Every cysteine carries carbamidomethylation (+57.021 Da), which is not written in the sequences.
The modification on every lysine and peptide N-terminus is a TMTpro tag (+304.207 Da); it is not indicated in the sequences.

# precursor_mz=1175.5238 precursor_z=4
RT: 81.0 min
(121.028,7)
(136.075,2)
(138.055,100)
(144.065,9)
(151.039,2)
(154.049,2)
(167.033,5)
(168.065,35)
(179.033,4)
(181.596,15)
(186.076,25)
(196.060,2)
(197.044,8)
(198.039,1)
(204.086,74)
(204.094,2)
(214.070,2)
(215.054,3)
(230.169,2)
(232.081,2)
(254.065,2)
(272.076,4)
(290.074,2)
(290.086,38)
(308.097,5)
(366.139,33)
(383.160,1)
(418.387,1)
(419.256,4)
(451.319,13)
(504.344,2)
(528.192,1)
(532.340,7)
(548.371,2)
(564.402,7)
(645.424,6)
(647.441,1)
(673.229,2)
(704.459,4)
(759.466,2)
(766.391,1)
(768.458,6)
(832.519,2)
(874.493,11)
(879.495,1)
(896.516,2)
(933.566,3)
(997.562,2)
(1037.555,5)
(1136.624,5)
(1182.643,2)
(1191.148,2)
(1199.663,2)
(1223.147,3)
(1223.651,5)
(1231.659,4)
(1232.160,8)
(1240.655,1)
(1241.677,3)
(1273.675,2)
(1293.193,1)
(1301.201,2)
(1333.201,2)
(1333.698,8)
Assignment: NLINDYVSN[Glycan:HexNAc4Hex5NeuGc2]QTQGM[Oxidation]IK, fairly confident
Molecular formula: C178[13C]14H314N30[15N]4O97S; Precursor error: -2.0 ppm; Matched intensity: 81%; Bond coverage: 13 of 15; Protein match: Serine protease inhibitor A3K (Serpina3k, P07759); Residues: 177-192; Precursor neutral mass: 4698.066 Da
Matched peaks: {"136.075": "immonium Y", "138.055": "ox HexNAc fragment", "144.065": "ox HexNAc fragment", "168.065": "ox HexNAc-2H2O", "186.076": "ox HexNAc-H2O", "204.086": "ox HexNAc", "290.086": "ox NeuGc-H2O", "308.097": "ox NeuGc", "366.139": "ox HexHexNAc", "419.256": "b(1)", "451.319": "y(1)", "504.344": "a(2)", "528.192": "ox Hex2HexNAc", "532.340": "b(2)", "564.402": "y(2)", "645.424": "b(3)", "647.441": "y(3)-CH4SO", "704.459": "y(4)-CH4SO", "759.466": "b(4)", "768.458": "y(4)", "832.519": "y(5)-CH4SO", "874.493": "b(5)", "879.495": "y(5)-NH3", "896.516": "y(5)", "933.566": "y(6)-CH4SO", "997.562": "y(6)", "1037.555": "b(6)", "1136.624": "b(7)", "1223.651": "b(8)", "1231.659": "Y0^2", "1232.160": "Y0^2 iso1", "1333.201": "Y1^2"}

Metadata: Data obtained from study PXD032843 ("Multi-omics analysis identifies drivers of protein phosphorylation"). Origin (species): Mus musculus. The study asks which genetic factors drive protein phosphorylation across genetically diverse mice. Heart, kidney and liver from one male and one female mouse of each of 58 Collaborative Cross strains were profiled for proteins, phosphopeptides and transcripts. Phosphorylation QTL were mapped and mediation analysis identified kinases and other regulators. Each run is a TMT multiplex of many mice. The proteins had been digested by trypsin. The fragmentation method was HCD.